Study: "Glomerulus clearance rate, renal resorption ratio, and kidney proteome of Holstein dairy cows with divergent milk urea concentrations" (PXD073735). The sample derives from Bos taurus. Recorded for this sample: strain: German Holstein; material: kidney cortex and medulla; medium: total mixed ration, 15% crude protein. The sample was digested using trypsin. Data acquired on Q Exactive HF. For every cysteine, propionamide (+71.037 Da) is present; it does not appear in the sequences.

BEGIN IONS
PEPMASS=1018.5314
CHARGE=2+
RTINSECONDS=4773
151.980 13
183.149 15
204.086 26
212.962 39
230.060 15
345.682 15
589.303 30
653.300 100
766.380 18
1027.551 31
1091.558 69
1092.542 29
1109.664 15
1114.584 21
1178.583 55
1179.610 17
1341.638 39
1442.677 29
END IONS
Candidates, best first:
1. IVNGPITYSPDILPM[Oxidation]VGPH, leaning
Peak annotations:
653.300 y6
1091.558 y10
1178.583 y11
1341.638 y12
1027.551 y10-64
589.303 y6-64
1442.677 y13
1114.584 y11-64
766.380 y7